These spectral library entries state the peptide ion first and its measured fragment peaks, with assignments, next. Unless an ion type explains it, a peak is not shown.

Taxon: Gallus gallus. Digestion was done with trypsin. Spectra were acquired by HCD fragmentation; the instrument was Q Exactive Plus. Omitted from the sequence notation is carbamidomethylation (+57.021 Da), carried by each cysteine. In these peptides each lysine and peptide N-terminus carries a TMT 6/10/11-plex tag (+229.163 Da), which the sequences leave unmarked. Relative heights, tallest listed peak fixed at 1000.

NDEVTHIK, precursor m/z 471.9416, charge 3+
<pre>
102.055	56 imm. E
110.071	1000 imm. H
211.118	32 int TH-CO
221.103	18 int TH-H2O
223.155	105 int HI-CO
230.170	203 intact tag
239.114	81 int TH
251.150	36 int HI
313.712	217 y_3^2+
344.213	37 b_1
359.245	26 y_1-NH3
364.236	47 y_4^2+
376.275	625 y_1
413.771	15 y_5^2+
454.226	35 b_6-H2O^2+
459.239	286 b_2
463.234	61 b_6^2+
465.935	17 precursor-H2O^3+
469.288	20 y_6-H2O^2+
489.359	654 y_2
560.286	71 a_3
588.281	482 b_3
626.418	154 y_3
659.354	84 a_4
687.351	270 b_4
727.464	64 y_4
760.401	29 a_5
770.387	190 b_5-H2O
771.378	47 b_5-NH3
788.397	284 b_5
</pre>
Confidence: 99%

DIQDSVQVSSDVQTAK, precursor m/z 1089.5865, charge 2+
<pre>
230.170	626 intact tag
345.196	709 b_1
376.275	586 y_1
430.285	192 a_2
447.312	341 y_2
458.280	344 b_2
548.359	389 y_3
586.339	308 b_3
658.406	35 y_4-H2O
659.386	47 y_4-NH3
676.417	293 y_4
701.364	1000 b_4
760.403	42 a_5
770.383	67 b_5-H2O
775.485	420 y_5
788.397	441 b_5
859.469	136 a_6
869.458	127 b_6-H2O
887.465	378 b_6
890.511	106 y_6
977.542	207 y_7
987.529	77 a_7
1015.523	510 b_7
1046.559	47 y_8-H2O
1064.576	496 y_8
1080.578	197 precursor-H2O^2+
1081.076	408 precursor-NH3^2+
1114.591	287 b_8
1163.648	232 y_9
1201.625	81 b_9
1273.687	44 y_10-H2O
1274.695	69 y_10-H2O isotope
1291.702	219 y_10
1390.760	81 y_11
1403.685	231 b_11
1460.770	35 y_12-NH3
1477.802	205 y_12
1502.757	67 b_12
1592.833	94 y_13
1630.823	48 b_13
1720.891	45 y_14
1833.960	37 y_15
</pre>
Confidence: 99%

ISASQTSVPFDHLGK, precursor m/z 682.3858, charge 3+
<pre>
101.071	61 imm. Q
110.071	402 imm. H
223.154	70 int HL-CO
225.097	67 int DH-CO
230.169	350 intact tag
251.149	88 int HL
253.092	106 int DH
315.259	58 a_1
342.223	196 y_4^2+
343.253	127 b_1
360.154	168 int PFD
376.274	159 y_1
399.736	99 y_5^2+
430.288	81 b_2
433.295	1000 y_2
473.268	51 y_6^2+
497.213	111 int PFDH
501.322	172 b_3
512.793	79 y_7-H2O^2+
521.796	425 y_7^2+
546.379	546 y_3
570.344	100 b_4-H2O
588.353	150 b_4
610.295	90 int PFDHL
716.413	213 b_5
750.383	61 b_12^2+
798.465	146 y_5
799.450	76 b_6-H2O
817.460	181 b_6
876.498	77 a_7
886.480	312 b_7-H2O
887.470	85 b_7-NH3
904.489	423 b_7
945.532	102 y_6
975.563	97 a_8
985.546	181 b_8-H2O
1003.559	234 b_8
1024.567	43 y_7-H2O
1042.585	424 y_7
</pre>
Confidence: 99%